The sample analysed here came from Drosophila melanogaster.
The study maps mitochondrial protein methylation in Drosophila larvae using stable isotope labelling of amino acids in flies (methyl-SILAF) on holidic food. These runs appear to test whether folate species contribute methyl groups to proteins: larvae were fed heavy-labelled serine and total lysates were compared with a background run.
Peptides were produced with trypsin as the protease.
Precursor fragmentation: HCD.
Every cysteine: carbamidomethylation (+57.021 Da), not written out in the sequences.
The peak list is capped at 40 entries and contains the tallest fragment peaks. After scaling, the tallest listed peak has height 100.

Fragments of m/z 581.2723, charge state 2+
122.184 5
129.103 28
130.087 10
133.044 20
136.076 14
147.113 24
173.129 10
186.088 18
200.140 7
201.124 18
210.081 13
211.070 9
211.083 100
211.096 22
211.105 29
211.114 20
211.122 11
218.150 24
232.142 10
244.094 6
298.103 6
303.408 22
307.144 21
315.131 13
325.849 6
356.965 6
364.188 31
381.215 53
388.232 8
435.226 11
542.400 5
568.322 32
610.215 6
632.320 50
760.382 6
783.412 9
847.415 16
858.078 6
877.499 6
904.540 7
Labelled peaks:
mz,ion
232.142,y2 +GR
388.232,y4 +GV
632.320,y6 +PM(ox)
760.382,y7 +Q
847.415,y8 +S
186.088,b2 +AN
315.131,b3 +E
568.322,y6-CH4SO
783.412,y8-CH4SO
298.103,b3-NH3
Likeliest peptide: ANESQPM(ox)GVGR
P(correct): 99%
Elemental formula: C45H76N16O18S | Monoisotopic mass: 1160.5244 Da | Intensity explained: 24% | Bonds covered: 6 of 10 | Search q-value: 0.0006 | From protein: LD36273p (sni, Q9W3H4) | Position in protein: 135-145 | Protein's organism: Drosophila melanogaster | Measured neutral mass: 1160.530 Da | Order not shown by the fragments: A1-N2, P6-M7, G8-V9, G10-R11